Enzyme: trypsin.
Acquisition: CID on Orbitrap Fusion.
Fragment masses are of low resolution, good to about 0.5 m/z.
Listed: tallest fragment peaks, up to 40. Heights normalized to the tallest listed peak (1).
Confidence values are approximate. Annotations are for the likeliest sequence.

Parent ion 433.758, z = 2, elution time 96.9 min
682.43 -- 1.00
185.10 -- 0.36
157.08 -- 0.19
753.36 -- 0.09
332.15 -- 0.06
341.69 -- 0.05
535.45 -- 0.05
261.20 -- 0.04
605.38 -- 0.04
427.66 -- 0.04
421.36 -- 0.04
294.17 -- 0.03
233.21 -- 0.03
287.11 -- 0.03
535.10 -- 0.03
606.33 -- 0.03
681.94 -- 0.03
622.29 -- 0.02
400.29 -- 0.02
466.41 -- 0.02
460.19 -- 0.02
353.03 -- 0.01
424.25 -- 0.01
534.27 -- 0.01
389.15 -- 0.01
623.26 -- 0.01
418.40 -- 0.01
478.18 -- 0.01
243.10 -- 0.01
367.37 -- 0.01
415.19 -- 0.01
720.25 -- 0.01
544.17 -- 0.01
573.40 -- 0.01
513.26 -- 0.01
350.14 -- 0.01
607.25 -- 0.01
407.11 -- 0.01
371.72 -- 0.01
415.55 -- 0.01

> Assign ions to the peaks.
294.17 y_2 +FK; 682.43 y_6; 341.69 y_6^2; 753.36 y_7 +A; 185.10 b_2 +LA; 332.15 b_3 +F; 157.08 a_2

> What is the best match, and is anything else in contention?
1) LAFGALFK 99%

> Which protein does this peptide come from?
Peptidase M3A/M3B catalytic domain-containing protein (AB1Y20_023478, A0AB34JGU1), residues 15 to 22.

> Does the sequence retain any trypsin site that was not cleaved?
No site was missed.